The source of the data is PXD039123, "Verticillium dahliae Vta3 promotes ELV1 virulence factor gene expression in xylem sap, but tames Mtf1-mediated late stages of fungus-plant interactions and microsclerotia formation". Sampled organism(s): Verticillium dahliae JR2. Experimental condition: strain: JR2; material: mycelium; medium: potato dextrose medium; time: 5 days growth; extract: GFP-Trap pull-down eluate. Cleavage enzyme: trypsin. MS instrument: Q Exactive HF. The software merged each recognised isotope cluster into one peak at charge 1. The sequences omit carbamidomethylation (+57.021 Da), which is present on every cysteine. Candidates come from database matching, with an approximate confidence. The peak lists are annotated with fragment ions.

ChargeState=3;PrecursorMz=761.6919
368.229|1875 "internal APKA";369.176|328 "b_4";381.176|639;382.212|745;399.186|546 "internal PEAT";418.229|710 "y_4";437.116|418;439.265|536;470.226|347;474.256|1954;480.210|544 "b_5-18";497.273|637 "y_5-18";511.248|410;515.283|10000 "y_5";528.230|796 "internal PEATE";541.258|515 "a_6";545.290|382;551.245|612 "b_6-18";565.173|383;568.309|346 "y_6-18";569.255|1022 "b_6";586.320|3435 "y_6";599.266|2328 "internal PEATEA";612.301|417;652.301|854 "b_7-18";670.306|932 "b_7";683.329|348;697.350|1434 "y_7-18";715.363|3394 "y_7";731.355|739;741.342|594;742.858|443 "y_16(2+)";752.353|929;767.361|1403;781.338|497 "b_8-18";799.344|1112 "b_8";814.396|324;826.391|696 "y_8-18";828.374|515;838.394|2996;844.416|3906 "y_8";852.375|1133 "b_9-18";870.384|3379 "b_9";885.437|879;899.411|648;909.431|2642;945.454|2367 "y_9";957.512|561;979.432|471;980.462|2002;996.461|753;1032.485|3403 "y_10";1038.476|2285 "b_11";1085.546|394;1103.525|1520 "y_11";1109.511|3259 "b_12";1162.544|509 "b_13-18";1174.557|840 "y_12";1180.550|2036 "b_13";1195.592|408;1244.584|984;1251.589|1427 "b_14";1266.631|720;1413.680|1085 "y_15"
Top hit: EAAPEATEAPAAAASTEEAPKAAE, confident
Modifications: none | Molecular formula: C95H151N25O40 | Bonds covered: 15 of 23 | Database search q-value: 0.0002 | Species: Verticillium dahliae | Neutral mass: 2282.054 Da | Stretches of unproven order: E1-P4, E5-A6, P10-A11, K21-E24